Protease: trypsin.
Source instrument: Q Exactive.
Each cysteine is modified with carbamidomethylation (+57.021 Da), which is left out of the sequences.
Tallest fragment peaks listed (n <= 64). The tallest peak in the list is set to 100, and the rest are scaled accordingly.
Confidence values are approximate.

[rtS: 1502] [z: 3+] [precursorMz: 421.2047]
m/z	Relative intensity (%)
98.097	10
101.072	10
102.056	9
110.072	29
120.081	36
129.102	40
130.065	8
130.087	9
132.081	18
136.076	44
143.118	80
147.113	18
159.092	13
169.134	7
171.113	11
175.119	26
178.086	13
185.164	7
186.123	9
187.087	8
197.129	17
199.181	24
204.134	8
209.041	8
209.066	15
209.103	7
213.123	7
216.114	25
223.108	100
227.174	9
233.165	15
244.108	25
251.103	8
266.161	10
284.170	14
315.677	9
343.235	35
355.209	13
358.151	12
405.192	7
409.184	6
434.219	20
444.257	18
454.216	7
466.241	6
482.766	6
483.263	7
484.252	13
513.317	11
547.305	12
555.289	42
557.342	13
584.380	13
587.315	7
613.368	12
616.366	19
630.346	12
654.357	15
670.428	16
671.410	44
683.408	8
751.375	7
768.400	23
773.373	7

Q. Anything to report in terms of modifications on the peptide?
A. Negative.

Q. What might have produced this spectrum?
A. SYGWNVAEAHK (0.99)

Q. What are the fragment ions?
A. 102.056 E immonium; 110.072 H immonium; 129.102 y1-H2O; 130.087 y1-NH3; 136.076 Y immonium; 147.113 y1; 159.092 W immonium; 223.108 a2; 251.103 b2; 266.161 y2-H2O; 284.170 y2; 355.209 y3; 358.151 int GWN; 409.184 int AEAH; 466.241 y4-H2O; 484.252 y4; 555.289 y5; 654.357 y6; 751.375 y7-NH3; 768.400 y7

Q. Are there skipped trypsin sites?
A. None.

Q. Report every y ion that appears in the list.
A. y1, y2, y3, y4, y5, y6 and y7.